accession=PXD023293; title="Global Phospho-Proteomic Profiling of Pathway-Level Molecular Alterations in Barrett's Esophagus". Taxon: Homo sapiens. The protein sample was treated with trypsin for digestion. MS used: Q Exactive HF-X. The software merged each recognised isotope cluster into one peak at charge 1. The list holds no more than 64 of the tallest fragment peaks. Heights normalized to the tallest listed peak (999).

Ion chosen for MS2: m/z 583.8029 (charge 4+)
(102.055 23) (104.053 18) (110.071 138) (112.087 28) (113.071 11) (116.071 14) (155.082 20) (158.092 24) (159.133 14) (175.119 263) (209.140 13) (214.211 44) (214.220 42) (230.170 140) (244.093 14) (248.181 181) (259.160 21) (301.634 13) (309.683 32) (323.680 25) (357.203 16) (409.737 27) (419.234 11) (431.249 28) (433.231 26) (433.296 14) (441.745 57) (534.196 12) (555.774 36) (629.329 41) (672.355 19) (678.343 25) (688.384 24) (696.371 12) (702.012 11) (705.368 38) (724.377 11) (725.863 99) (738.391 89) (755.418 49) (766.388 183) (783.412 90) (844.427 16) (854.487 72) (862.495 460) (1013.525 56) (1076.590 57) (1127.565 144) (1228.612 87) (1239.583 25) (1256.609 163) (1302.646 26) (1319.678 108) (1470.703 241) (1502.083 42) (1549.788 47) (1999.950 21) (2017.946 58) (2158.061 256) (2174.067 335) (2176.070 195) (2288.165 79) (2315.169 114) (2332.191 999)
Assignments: y1 +R at 175.119, y5 at 862.495, y7 +VD at 1076.590, y9 +NE at 1319.678, y10++ +M at 725.863, y11 +V at 1549.788, b2++ +[TMT6plex]-MR at 259.160, b3++ +E at 323.680, b4 +H at 783.412, b5++ +V at 441.745, b6 +M at 1013.525, b7 +N at 1127.565, b8 +E at 1256.609, b9++ +V at 678.343, b10 +D at 1470.703, b14 at 2158.061, y1-NH3 at 158.092, y9-NH3 at 1302.646, b3-NH3 at 629.329, b4-NH3 at 766.388, b5-NH3++ at 433.231, b7-NH3++ at 555.774, b8-NH3 at 1239.583, a4 at 755.418, a8 at 1228.612, p at 2332.191, int(NE) at 244.093, int(DTNK[TMT6plex]) at 688.384, immonium E at 102.055, immonium M at 104.053, immonium H at 110.071, immonium R-NH3 at 112.087, tag ion at 230.170
Match: [TMT6plex]-MREHVMNEVDTNK[TMT6plex]DR 99%
Chemical formula: C90[13C]8H164N28[15N]2O31S2
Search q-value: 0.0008
Protein: Nucleobindin-2 (NUCB2, P80303)
Position in protein: 297-311
Protein's organism: Homo sapiens
Stretches of unproven order: M1-R2, T11-D14